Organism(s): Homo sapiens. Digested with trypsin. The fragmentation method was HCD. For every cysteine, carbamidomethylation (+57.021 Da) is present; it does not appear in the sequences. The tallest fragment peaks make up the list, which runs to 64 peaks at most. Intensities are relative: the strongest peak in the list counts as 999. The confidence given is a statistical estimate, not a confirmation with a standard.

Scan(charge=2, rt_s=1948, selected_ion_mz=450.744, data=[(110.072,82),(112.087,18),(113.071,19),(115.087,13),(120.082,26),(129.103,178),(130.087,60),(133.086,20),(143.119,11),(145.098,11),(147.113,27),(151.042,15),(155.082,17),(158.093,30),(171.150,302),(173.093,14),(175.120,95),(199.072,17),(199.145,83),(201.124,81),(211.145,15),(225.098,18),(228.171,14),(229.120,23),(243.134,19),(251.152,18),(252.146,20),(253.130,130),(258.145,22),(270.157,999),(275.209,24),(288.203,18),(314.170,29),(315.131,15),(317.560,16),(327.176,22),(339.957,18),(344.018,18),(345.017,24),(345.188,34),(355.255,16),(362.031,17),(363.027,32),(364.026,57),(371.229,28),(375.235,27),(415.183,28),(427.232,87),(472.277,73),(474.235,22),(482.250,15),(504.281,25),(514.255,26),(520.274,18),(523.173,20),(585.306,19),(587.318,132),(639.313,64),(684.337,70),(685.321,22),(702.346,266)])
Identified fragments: 175.120 (y1) | 288.203 (y2) | 427.232 (b3) | 158.093 (y1-NH3) | 229.120 (y4-NH3++) | 112.087 (imm. R-NH3)
Interpretation: [Acetyl]-RDLEGIR, probability 40%
Precursor neutral mass: 899.473 Da